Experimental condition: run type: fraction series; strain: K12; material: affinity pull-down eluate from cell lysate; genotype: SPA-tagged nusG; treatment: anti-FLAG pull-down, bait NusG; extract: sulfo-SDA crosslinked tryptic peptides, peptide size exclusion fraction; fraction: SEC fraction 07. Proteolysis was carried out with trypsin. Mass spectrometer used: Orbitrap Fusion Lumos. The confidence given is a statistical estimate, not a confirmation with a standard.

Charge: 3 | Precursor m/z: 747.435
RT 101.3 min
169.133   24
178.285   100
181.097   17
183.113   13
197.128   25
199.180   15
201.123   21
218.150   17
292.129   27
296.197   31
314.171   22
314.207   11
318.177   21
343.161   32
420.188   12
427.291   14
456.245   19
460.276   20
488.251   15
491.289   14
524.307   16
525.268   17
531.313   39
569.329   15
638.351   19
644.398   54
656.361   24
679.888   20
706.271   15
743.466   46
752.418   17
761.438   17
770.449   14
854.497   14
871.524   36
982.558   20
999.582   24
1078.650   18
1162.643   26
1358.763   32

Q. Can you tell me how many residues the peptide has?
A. Peptide length = 20 residues.

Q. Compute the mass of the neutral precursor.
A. 2239.283 Da, calculated as (m/z − 1.00728) × 3.

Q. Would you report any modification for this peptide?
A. The answer is no.

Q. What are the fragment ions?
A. 169.133 int. PV-CO; 183.113 b2-H2O; 197.128 int. PV; 201.123 b2; 218.150 y2; 292.129 int. YQ; 296.197 b3-H2O; 314.171 int. LAE; 314.207 b3; 343.161 int. LND; 420.188 int. YQQ; 427.291 b4; 456.245 int. LLND; 460.276 y4; 488.251 int. PVYQ; 491.289 y9-H2O^2; 524.307 b5-NH3; 531.313 y5; 638.351 b6-H2O; 644.398 y6; 656.361 b6; 679.888 y12^2; 743.466 y7; 752.418 b7-NH3; 854.497 y8-NH3; 871.524 y8; 982.558 y9-NH3; 999.582 y9; 1078.650 b10; 1162.643 y10; 1358.763 y12

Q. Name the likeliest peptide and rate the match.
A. LSLLNDILPVYQQVLAELAK (99%)

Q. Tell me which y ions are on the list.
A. y2, y4, y5, y6, y7, y8, y9, y10 and y12.

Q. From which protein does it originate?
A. 5-methyltetrahydropteroyltriglutamate--homocysteine methyltransferase (metE, Q8X8L5), residues 181 to 200.

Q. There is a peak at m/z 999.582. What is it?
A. At m/z 999.582 the ion is y9, which denotes the last 9 residues (QQVLAELAK), charge 1+.